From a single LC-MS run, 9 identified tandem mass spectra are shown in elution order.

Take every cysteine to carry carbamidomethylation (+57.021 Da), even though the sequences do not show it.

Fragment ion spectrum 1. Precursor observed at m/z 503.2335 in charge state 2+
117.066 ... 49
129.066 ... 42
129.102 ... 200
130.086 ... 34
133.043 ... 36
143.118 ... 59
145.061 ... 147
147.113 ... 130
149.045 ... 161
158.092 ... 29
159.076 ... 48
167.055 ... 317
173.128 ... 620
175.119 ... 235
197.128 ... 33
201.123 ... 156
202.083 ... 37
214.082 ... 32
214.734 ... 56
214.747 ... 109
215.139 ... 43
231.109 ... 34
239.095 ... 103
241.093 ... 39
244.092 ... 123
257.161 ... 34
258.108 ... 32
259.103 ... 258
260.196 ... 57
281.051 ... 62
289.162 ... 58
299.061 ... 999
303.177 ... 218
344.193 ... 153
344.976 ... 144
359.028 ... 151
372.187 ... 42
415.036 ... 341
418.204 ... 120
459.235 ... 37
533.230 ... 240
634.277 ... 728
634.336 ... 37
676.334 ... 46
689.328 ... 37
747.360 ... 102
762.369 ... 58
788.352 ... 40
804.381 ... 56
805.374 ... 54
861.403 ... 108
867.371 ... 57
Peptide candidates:
1. SGGGITDDAGR	99%
Identified fragments:
117.066 a2
145.061 b2
158.092 y1-17
175.119 y1
202.083 b3
231.109 a4
241.093 b4-18
244.092 internal DAG
259.103 b4
303.177 y3
344.193 a5
372.187 b5
418.204 y4
533.230 y5
634.277 y6
747.360 y7
804.381 y8
861.403 y9

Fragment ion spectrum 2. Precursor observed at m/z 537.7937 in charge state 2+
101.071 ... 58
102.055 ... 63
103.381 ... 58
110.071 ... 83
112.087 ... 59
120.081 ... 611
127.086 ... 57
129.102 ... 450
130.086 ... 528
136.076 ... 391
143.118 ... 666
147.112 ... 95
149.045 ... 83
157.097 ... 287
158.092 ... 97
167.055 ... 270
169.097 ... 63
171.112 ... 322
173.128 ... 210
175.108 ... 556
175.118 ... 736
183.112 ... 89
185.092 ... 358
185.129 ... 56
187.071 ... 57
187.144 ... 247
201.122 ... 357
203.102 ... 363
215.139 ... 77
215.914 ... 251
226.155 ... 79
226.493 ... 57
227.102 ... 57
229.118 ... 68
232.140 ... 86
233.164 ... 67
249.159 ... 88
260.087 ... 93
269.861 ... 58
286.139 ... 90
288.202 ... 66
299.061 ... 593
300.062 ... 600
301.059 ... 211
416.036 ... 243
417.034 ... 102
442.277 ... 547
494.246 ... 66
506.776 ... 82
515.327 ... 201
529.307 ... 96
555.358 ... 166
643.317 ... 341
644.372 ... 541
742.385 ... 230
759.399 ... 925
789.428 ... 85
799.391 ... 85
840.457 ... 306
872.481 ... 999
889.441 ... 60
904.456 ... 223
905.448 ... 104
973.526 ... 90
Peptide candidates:
1. TTLDEQVLR	99%
Identified fragments:
101.071 imm Q
102.055 imm E
112.087 imm R-17
158.092 y1-17
175.108 a2
175.118 y1
185.092 b2-18
203.102 b2
288.202 y2
515.327 y4
644.372 y5
759.399 y6
872.481 y7
973.526 y8
Apparently also in the isolation window: AVDSM(ox)IPIGR [z=2] - b2 171.112, y2 232.140, b3 286.139, y4 442.277, y5 555.358, y7 789.428, y8 904.456

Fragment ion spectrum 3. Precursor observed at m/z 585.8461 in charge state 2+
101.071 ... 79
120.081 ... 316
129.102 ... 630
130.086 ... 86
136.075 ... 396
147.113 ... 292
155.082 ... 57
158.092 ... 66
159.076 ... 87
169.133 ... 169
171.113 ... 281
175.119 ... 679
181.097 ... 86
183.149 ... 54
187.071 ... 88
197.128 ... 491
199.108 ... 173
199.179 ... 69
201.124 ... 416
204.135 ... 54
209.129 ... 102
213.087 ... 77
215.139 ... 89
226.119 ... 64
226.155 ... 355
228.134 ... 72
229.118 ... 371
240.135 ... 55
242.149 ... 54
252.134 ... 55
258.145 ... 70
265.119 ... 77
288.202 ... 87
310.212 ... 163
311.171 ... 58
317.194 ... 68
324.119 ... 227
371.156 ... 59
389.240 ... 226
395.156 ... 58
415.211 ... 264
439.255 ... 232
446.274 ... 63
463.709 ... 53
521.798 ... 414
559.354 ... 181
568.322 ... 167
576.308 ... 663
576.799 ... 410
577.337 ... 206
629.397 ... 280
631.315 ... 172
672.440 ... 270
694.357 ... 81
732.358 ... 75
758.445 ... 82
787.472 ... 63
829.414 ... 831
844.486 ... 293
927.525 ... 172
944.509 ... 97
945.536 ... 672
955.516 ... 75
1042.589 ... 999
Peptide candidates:
1. KPTGDILAISR	99%
Identified fragments:
158.092 y1-17
175.119 y1
209.129 b2-17
226.155 b2
371.156 internal PTGD
446.274 y4
521.798 y10^2
559.354 y5
577.337 parent-17^2
672.440 y6
787.472 y7
844.486 y8
927.525 y9-18
945.536 y9
1042.589 y10

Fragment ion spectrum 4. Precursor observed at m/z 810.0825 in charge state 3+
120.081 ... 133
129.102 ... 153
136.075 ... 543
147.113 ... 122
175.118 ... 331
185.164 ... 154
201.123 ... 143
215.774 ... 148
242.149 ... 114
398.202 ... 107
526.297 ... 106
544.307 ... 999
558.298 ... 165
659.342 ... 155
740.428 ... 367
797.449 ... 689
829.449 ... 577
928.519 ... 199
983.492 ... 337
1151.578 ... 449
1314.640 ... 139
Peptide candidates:
1. LVGYAHAGVDPAYM(ox)GIGPVPATQK	90%
Identified fragments:
129.102 y1-18
136.075 imm Y
147.113 y1
185.164 a2
398.202 internal PATQ
526.297 y5-18
544.307 y5
740.428 y7
797.449 y8
983.492 b10
1151.578 b12
1314.640 b13

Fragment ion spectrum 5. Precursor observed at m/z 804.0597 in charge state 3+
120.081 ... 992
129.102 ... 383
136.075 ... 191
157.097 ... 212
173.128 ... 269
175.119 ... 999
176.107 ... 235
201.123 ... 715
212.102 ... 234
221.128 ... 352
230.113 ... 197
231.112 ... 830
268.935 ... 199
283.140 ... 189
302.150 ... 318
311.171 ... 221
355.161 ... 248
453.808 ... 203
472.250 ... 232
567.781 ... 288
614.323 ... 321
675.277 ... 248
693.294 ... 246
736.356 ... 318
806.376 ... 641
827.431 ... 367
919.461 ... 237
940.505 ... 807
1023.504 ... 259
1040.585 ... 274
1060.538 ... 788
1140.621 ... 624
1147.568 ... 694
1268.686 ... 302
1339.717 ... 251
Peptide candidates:
1. RGNDYSILNTESPNLTYAPER	90%
Identified fragments:
136.075 imm Y
175.119 y1
472.250 y4
567.781 b10^2
675.277 b6-18
693.294 b6
736.356 y6
806.376 b7
919.461 b8
1060.538 y9
1147.568 y10

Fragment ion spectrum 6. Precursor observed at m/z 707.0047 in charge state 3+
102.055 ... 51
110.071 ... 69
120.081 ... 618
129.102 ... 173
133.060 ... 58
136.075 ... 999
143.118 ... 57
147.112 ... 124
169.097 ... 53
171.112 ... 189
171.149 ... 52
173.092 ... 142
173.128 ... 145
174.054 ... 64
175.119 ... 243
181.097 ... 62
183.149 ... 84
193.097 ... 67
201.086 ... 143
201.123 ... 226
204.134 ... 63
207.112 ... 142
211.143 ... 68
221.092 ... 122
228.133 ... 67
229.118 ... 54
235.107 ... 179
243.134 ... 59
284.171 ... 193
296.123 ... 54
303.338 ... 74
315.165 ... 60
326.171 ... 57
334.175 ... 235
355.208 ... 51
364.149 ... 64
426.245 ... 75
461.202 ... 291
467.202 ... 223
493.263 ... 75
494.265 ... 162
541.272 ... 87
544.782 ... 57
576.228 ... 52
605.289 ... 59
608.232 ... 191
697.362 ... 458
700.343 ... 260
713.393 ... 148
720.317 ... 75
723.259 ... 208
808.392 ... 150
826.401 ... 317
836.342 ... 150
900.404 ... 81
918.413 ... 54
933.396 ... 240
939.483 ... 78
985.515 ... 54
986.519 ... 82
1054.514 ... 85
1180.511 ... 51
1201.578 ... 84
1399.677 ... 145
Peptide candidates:
1. LGYAEADPTFDIEGVDAAHK	99%
Identified fragments:
102.055 imm E
110.071 imm H
120.081 imm F
129.102 y1-18
136.075 imm Y
143.118 a2
147.112 y1
171.112 b2
173.092 internal AE-28
193.097 internal GY-28
201.086 internal AE
201.123 internal DI-28
207.112 internal YA-28
221.092 internal GY
229.118 internal DI
235.107 internal YA
243.134 internal IE
284.171 y2
334.175 b3
355.208 y3
364.149 internal YAE
426.245 y4
461.202 internal DPTF
541.272 y5
605.289 b6
697.362 y7
700.343 y13^2
720.317 b7
808.392 y8-18
826.401 y8
900.404 b9-18
918.413 b9
939.483 y9
1054.514 y10
1180.511 b11
1201.578 y11
1399.677 y13

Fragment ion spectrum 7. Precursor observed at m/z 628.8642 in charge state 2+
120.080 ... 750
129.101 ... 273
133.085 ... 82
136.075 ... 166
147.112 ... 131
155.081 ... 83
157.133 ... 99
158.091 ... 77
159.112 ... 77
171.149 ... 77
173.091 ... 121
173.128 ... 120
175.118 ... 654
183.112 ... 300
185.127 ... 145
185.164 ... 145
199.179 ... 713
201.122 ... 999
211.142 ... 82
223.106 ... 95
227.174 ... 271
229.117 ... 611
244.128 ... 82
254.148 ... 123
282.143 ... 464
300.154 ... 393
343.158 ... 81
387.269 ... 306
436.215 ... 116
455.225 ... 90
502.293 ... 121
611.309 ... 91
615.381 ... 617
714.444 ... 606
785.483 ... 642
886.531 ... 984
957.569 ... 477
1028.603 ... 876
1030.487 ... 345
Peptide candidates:
1. EVAATAVLDVIR	99%
Identified fragments:
155.081 internal AT-18
158.091 y1-17
173.091 internal AT
175.118 y1
201.122 a2
229.117 b2
244.128 internal AAT
282.143 b3-18
300.154 b3
387.269 y3
502.293 y4
615.381 y5
714.444 y6
785.483 y7
886.531 y8
957.569 y9
1028.603 y10

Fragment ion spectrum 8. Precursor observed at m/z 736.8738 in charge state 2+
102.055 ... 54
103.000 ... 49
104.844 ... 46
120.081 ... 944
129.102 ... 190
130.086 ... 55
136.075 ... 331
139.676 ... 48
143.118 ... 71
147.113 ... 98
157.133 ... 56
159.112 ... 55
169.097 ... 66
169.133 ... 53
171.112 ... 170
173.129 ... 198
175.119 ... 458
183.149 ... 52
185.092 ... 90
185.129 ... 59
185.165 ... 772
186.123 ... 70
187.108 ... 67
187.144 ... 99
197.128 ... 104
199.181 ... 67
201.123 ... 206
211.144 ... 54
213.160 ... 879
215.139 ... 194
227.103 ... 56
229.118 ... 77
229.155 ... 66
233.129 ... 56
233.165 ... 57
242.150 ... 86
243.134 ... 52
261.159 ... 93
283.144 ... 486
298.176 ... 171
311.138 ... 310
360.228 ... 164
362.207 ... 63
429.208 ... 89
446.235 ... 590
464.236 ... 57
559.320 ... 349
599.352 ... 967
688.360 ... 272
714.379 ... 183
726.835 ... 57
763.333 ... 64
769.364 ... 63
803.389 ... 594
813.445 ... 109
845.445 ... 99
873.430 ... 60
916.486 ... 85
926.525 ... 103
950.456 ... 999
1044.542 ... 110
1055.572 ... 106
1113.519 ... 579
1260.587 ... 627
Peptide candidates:
1. VLFYFDEIPSSR	99%
Identified fragments:
102.055 imm E
120.081 imm F
136.075 imm Y
175.119 y1
183.149 internal IP-28
185.092 internal PS
185.165 a2
211.144 internal IP
213.160 b2
215.139 internal EI-28
233.165 internal LF-28
243.134 internal EI
261.159 internal LF
283.144 internal FY-28
298.176 internal IPS
311.138 internal FY
360.228 b3
429.208 y4-17
446.235 y4
559.320 y5
688.360 y6
803.389 y7
950.456 y8
1113.519 y9
1260.587 y10

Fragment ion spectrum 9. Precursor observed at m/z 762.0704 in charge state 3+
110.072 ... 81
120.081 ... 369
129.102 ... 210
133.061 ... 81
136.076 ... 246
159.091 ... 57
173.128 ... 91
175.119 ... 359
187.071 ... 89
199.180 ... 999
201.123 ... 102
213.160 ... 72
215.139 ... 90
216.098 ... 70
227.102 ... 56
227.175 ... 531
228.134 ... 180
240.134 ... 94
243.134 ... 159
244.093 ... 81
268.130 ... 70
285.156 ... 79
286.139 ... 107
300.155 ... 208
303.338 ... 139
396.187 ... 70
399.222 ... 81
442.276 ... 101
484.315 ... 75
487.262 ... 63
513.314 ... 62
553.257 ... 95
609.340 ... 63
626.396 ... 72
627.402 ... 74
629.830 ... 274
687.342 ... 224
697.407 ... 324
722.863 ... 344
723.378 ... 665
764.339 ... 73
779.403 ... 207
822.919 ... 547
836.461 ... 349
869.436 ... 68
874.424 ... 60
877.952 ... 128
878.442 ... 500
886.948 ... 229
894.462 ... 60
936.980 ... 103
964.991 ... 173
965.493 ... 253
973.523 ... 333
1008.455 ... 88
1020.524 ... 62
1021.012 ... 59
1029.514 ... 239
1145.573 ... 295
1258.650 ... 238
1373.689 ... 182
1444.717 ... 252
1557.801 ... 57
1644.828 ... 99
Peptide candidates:
1. LLEGVQSLADLGDHLGGGLYTR	99%
Identified fragments:
110.072 imm H
136.076 imm Y
173.128 internal SL-28
175.119 y1
187.071 internal EG
199.180 a2
201.123 internal SL
215.139 internal LE-28
216.098 internal QS
227.175 b2
228.134 internal VQ
243.134 internal LE
268.130 internal EGV-18
285.156 internal GVQ
286.139 internal EGV
300.155 internal LEG
399.222 internal LEGV
487.262 y9^2
609.340 y5
629.830 y12^2
687.342 y13^2
722.863 y14^2
723.378 y7
779.403 y15^2
822.919 y16^2
836.461 y8
877.952 y17-18^2
878.442 y17-17^2
886.948 y17^2
964.991 y19^2
965.493 y19^2+i
973.523 y9
1021.012 y20-17^2
1029.514 y20^2
1145.573 y11
1258.650 y12
1373.689 y13
1444.717 y14
1557.801 y15
1644.828 y16

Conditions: Proteolysis: trypsin. MS instrument: Q Exactive HF.